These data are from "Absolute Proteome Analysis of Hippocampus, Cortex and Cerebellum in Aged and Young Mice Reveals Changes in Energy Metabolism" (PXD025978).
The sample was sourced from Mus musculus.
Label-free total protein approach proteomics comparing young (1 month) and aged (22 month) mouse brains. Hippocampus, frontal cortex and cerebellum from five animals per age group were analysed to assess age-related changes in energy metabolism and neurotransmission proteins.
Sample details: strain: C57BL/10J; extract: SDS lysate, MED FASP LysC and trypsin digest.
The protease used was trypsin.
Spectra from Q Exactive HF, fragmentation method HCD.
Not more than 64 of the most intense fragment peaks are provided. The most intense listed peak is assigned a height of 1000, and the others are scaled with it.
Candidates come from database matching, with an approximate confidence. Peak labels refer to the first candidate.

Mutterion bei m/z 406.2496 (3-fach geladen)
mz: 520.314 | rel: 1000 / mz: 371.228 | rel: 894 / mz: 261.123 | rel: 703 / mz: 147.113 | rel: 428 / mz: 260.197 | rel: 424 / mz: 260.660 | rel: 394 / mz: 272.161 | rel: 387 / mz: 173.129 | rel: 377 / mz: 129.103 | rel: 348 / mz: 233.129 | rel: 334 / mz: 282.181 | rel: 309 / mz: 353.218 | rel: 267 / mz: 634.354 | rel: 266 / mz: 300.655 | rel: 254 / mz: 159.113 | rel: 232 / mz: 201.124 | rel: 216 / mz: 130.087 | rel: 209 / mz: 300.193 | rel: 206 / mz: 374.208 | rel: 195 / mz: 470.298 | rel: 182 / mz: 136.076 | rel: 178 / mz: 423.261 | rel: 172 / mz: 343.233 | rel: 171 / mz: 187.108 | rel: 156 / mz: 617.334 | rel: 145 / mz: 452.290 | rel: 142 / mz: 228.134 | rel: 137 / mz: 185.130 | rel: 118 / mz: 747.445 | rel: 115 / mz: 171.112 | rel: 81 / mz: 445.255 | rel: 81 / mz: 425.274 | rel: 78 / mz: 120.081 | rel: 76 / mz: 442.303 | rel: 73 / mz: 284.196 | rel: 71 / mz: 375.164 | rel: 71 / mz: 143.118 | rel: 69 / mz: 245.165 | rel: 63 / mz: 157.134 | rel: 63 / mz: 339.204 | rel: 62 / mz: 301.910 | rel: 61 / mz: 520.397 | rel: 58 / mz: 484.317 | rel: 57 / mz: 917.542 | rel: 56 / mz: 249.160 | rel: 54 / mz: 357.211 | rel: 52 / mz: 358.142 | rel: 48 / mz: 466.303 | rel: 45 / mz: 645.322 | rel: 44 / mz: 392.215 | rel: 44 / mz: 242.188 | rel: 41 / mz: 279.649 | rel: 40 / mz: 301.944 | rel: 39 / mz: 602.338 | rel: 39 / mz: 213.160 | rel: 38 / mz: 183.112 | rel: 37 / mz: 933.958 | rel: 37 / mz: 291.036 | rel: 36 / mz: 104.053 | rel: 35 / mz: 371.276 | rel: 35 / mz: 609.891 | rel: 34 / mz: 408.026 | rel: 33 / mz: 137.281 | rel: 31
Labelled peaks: y1-18 at 129.10; y1-17 at 130.09; immonium Y at 136.08; int AV-28 at 143.12; y1 at 147.11; int LA-28 at 157.13; a2 at 159.11; int AV at 171.11; int SL-28 at 173.13; int SL-18 at 183.11; int LA at 185.13; b2 at 187.11; int SL at 201.12; int VL at 213.16; int LN at 228.13; int PY-28 at 233.13; y2-18 at 242.19; y2 at 260.20; y4^2+ at 260.66; int PY at 261.12; int SLA at 272.16; b3-18 at 282.18; int LAV at 284.20; b3 at 300.19; a4 at 343.23; b4-18 at 353.22; b4 at 371.23; int PYI at 374.21; int NPY at 375.16; y3 at 423.26; a5 at 442.30; b5-18 at 452.29; b5 at 470.30; y4 at 520.31; y5-17 at 617.33; y5 at 634.35; y6 at 747.45; y8 at 917.54
Peptide candidates:
* VSLAVLNPYIK (99%)
Modified residues: none | Formula: C58H97N13O15 | Calculated mass: 1215.7227 Da | Mass error: +3.5 ppm | Explained intensity: 87% | Cleavages seen: 9 of 10 | Source protein: ATP synthase peripheral stalk subunit OSCP, mitochondrial (Atp5po, Q9DB20) | Species: Mus musculus | Observed mass: 1215.727 Da | Order taken from the database: V1-S2